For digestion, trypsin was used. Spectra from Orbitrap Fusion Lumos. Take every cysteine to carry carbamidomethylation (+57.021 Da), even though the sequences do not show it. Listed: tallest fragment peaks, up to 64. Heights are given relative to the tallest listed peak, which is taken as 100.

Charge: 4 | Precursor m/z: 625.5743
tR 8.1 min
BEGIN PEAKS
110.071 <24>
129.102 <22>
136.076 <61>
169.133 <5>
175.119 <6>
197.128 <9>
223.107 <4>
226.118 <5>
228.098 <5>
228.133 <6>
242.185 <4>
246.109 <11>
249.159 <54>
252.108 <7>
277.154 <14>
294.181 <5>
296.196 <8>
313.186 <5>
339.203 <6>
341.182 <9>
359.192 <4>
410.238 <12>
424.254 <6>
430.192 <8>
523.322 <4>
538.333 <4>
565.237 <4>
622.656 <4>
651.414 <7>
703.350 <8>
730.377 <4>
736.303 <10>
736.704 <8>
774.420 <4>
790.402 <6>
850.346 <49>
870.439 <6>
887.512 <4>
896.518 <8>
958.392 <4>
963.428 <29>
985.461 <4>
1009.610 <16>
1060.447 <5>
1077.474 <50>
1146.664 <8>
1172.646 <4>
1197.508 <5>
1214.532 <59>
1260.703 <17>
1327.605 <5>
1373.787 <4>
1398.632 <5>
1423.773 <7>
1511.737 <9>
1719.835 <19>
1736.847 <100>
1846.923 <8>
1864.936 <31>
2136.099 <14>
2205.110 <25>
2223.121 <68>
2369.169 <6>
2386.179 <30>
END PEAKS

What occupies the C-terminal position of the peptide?
It is arginine (R).

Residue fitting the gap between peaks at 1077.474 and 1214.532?
The distance between the peaks is 137.058, which fits the residue mass of histidine (H), 137.059.

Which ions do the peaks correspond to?
- 175.119: y1
- 565.237: y4
- 736.303: y6
- 850.346: y7
- 963.428: y8
- 1077.474: y9
- 1214.532: y10
- 1327.605: y11
- 1511.737: y13
- 1736.847: y15
- 1864.936: y16
- 2136.099: y19
- 2223.121: y20
- 2386.179: y21
- 277.154: b2
- 1060.447: y9-NH3
- 1197.508: y10-NH3
- 1719.835: y15-NH3
- 1846.923: y16-H2O
- 2205.110: y20-H2O
- 2369.169: y21-NH3
- 249.159: a2
- 226.118: internal PQ
- 228.098: internal SGT-H2O
- 228.133: internal NI
- 242.185: internal IK
- 246.109: internal SGT
- 252.108: internal HN
- 313.186: internal QLA
- 339.203: internal PQL
- 359.192: internal SGTI
- 410.238: internal PQLA
- 523.322: internal PQLAI
- 110.071: immonium H
- 136.076: immonium Y

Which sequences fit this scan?
IYSGTIKPQLAIHNINGNCTER (confidence 99%)

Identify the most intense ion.
The ion at m/z 1736.847 is y15, corresponding to the last 15 residues (PQLAIHNINGNCTER), charge 1+.

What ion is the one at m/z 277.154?
What appears at m/z 277.154 is b2, namely the first 2 residues (IY), charge 1+.